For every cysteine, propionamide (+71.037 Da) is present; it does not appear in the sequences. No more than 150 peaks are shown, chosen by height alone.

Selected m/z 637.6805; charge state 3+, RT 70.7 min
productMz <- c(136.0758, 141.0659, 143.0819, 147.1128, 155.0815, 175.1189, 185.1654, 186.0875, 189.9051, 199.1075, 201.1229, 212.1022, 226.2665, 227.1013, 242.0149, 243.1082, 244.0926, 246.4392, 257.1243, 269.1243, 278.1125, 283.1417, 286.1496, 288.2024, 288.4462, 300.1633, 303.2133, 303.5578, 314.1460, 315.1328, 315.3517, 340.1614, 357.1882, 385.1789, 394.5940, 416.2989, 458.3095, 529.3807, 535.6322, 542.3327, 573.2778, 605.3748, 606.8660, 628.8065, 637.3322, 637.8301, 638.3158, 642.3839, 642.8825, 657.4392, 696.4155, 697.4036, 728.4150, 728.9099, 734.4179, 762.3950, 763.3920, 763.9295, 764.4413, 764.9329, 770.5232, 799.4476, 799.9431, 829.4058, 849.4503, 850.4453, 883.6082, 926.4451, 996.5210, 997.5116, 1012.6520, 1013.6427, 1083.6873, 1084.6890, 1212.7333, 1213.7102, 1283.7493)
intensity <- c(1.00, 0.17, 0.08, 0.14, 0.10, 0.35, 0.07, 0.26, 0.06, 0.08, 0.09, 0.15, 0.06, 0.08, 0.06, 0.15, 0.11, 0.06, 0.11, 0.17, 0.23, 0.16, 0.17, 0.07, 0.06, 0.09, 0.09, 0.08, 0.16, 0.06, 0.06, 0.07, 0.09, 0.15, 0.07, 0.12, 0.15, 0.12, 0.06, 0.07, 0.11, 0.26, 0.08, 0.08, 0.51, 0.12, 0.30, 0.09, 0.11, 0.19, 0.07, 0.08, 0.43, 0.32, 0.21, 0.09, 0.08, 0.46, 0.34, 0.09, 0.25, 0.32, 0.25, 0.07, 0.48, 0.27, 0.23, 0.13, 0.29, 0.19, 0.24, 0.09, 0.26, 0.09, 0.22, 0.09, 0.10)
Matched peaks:
- 175.1189: y1 +R
- 303.2133: y2 +K
- 416.2989: y3 +L
- 529.3807: y4 +L
- 657.4392: y5 +Q
- 770.5232: y6 +I
- 883.6082: y7 +I
- 1012.6520: y8 +E
- 1083.6873: y9 +A
- 1212.7333: y10 +E
- 606.8660: y10^2+
- 642.3839: y11^2+ +A
- 728.4150: y13^2+ +GD
- 763.9295: y14^2+ +A
- 799.4476: y15^2+ +A
- 186.0875: b3 +GAG
- 243.1082: b4 +G
- 314.1460: b5 +A
- 385.1789: b6 +A
- 286.1496: a5
- 357.1882: a6
- 244.0926: int. AGD
- 257.1243: int. AGGA
- 642.8825: y11^2+ 13C
- 728.9099: y13^2+ 13C
- 799.9431: y15^2+ 13C
- 1084.6890: y9 13C
Matches:
1. GAGGAAAGDAEAEIIQLLKR (0.99)
Elemental formula: C81H139N25O28
Calculated mass: 1910.0221 Da
Precursor mass error: -1.3 ppm
Matched intensity: 41%
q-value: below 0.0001
From protein: Tetratricopeptide repeat domain 19 (TTC19, A0AAA9SNM2)
Taxon: Bos taurus
Residues whose order the peaks leave open: G1-G3, G8-D9
Apparently also in the isolation window: GGYFDEFGIIR [z=2] - b3 278.1125, y2 288.2024, y4 458.3095, y5 605.3748, y6 734.4179, y7 849.4503

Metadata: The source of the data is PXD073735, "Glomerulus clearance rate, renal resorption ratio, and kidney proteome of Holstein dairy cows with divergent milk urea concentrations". The sample under study is from Bos taurus. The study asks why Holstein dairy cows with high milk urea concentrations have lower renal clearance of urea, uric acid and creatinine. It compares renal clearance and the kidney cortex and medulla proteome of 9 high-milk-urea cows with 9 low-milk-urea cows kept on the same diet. Sample conditions: strain: German Holstein; material: kidney cortex and medulla; medium: total mixed ration, 15% crude protein. Enzyme used for proteolysis: trypsin. The instrument used was Q Exactive HF.